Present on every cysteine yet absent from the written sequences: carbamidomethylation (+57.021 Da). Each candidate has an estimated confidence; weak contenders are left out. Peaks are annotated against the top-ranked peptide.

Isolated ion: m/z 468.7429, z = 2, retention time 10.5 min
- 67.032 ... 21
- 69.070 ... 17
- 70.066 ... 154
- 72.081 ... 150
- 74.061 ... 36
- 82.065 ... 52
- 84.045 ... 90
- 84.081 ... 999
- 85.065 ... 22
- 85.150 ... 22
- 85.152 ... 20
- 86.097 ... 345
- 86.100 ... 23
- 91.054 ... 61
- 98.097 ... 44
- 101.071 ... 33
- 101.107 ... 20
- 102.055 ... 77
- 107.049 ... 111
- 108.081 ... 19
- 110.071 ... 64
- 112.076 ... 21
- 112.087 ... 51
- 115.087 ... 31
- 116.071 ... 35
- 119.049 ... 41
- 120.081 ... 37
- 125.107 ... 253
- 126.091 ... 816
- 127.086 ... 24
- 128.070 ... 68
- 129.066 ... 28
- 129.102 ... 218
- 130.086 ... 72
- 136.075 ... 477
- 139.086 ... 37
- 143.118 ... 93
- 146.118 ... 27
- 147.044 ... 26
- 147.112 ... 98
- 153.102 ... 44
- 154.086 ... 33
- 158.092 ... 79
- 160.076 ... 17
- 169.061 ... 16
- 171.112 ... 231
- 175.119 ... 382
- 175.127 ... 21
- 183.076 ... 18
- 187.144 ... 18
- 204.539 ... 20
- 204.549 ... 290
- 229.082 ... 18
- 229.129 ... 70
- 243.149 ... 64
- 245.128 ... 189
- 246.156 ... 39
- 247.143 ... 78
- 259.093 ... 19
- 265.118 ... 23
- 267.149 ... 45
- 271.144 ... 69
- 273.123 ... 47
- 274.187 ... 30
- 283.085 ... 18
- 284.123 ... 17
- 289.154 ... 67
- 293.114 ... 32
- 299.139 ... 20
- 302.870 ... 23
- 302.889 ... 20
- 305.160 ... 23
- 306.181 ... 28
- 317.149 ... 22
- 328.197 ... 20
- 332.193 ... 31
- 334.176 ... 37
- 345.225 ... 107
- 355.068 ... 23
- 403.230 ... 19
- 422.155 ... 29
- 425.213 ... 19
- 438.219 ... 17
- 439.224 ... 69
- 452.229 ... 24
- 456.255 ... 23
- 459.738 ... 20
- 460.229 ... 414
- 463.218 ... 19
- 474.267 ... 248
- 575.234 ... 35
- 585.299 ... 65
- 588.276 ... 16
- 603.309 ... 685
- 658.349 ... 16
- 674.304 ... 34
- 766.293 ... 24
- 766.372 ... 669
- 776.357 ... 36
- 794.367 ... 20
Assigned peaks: 175.119 y1 +R, 246.156 y2 +A, 345.225 y3 +V, 474.267 y4 +E, 603.309 y5 +E, 766.372 y6 +Y, 171.112 b1 +[Acetyl]-K, 334.176 b2 +Y, 463.218 b3 +E, 158.092 y1-NH3, 229.129 y2-NH3, 328.197 y3-NH3, 456.255 y4-H2O, 585.299 y5-H2O, 317.149 b2-NH3, 575.234 b4-NH3, 674.304 b5-NH3, 143.118 a1, 306.181 a2, 459.738 precursor-H2O²⁺, 460.229 precursor-NH3²⁺, 259.093 int(EE), 265.118 int(YE-CO), 293.114 int(YE), 422.155 int(YEE), 72.081 immonium V, 84.045 immonium E-H2O, 84.081 immonium K-NH3, 101.107 immonium K, 102.055 immonium E, 112.087 immonium R-NH3, 136.075 immonium Y
Interpretation: [Acetyl]-KYEEVAR
Confidence in the match: 90%
Other possibilities: none
Mods: acetylation on the N-terminus
Calculated mass: 935.4712 Da
Cleavages seen: 6 of 6
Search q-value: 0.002
Measured neutral mass: 935.471 Da
Stretches of unproven order: none

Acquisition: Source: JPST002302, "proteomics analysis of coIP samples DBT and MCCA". In terms of species, the sample is from Mus musculus. Heart lysates in RIPA buffer immunoprecipitated with anti-DBT, anti-MCCA or IgG on protein G beads; tryptic peptides analysed label-free by nanoLC C18 on Q Exactive HF, positive ESI, data-dependent acquisition. Conditions of this sample: genotype: wild type; treatment: IgG control pull-down. The digest was prepared with trypsin. Method used for fragmentation: HCD.